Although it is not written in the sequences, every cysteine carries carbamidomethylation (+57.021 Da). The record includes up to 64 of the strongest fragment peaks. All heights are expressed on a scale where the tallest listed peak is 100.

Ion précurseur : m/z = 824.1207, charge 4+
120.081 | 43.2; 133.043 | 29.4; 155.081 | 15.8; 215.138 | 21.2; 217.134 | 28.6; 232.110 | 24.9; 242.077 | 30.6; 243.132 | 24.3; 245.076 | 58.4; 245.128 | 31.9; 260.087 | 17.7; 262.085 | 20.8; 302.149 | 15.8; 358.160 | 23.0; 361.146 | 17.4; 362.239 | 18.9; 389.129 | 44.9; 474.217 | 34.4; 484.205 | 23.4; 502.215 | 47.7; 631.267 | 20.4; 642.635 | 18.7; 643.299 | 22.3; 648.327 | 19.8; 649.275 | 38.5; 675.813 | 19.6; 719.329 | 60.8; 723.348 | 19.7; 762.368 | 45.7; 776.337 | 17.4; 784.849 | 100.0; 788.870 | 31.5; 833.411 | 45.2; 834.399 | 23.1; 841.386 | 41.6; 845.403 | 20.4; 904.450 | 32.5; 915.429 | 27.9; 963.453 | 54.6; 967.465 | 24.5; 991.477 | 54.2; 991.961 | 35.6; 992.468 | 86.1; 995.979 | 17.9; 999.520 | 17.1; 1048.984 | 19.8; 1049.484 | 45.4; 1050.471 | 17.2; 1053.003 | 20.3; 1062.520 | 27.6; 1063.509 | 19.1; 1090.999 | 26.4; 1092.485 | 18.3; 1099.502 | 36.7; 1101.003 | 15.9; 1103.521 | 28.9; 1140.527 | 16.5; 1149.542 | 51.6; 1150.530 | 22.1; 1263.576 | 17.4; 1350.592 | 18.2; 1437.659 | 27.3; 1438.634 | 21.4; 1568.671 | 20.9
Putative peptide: GSDELFSTCVTNGPFIMSSNSASAANGNDSKK
Estimated probability: 99%
Runners-up: none found
Error: -2.3 ppm
Explained intensity: 74%
Bond coverage: 22 of 31
Observed mass: 3292.454 Da
Order taken from the database: G1-S2, S7-V10, P14-F15, G27-D29, S30-K32
Peak annotations:
362.239: y3 +SKK
648.327: y6 +GND
762.368: y7 +N
833.411: y8 +A
904.450: y9 +A
302.149: y9³⁺
991.477: y10 +S
1062.520: y11 +A
1149.542: y12 +S
1263.576: y13 +N
675.813: y14²⁺ +S
1437.659: y15 +S
719.329: y15²⁺
1568.671: y16 +M
784.849: y16²⁺
841.386: y17²⁺ +I
963.453: y19²⁺ +PF
642.635: y19³⁺
991.961: y20²⁺ +G
1048.984: y21²⁺ +N
1099.502: y22²⁺ +T
1050.471: y30³⁺
260.087: b3 +GSD
389.129: b4 +E
502.215: b5 +L
649.275: b6 +F
776.337: y16-NH3²⁺
1090.999: y22-NH3²⁺
1140.527: y23-NH3²⁺
242.077: b3-H2O
484.205: b5-H2O
631.267: b6-H2O
474.217: a5
155.081: internal GP
215.138: internal EL-CO
217.134: internal PF-CO
243.132: internal EL
245.076: internal DE
245.128: internal PF
262.085: internal TC
358.160: internal DEL
120.081: Imm-F
133.043: Imm-C(cam)
1049.484: y21²⁺ isotope

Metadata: organism=Homo sapiens. Sample conditions: extract: whole proteome; method: triplex SILAC (light/medium/heavy), basic reversed-phase fractionation, Q Exactive; silac mix: light lenalidomide 1 uM, medium lenalidomide 10 uM, heavy DMSO; fraction: 14. Cleaved with trypsin. Peptides were fragmented with HCD.